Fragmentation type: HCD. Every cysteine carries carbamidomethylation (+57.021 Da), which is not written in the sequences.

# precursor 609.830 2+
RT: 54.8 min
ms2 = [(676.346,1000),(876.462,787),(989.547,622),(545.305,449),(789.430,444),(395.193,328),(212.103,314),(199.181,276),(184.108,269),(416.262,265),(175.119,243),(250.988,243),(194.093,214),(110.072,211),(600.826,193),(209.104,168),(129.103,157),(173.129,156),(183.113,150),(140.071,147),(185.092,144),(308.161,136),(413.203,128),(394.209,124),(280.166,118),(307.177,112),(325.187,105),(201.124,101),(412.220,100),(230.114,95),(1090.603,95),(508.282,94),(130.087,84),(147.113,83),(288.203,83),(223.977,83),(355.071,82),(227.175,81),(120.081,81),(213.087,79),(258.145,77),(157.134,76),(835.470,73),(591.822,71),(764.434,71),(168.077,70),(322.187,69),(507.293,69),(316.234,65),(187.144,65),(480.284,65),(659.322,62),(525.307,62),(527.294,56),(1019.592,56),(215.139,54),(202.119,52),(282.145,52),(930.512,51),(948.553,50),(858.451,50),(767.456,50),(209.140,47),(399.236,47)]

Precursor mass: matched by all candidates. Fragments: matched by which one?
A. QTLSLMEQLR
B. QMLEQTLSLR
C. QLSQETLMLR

Option A, QTLSLMEQLR. Ion matches (b and y): 10 for A, 4 for B and 3 for C.

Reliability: almost certain, 99%
Fragment assignments:
175.119: y_1+
288.203: y_2+
416.262: y_3+
545.305: y_4+
676.346: y_5+
789.430: y_6+
876.462: y_7+
989.547: y_8+
1090.603: y_9+
230.114: b_2+
399.236: y_3-NH3+
527.294: y_4-H2O+
659.322: y_5-NH3+
858.451: y_7-H2O+
212.103: b_2-H2O+
213.087: b_2-NH3+
325.187: b_3-H2O+
412.220: b_4-H2O+
413.203: b_4-NH3+
525.307: b_5-H2O+
202.119: a_2+
600.826: precursor-H2O++
173.129: int. LS-CO
183.113: int. LS-H2O
187.144: int. TL-CO
201.124: int. LS
215.139: int. TL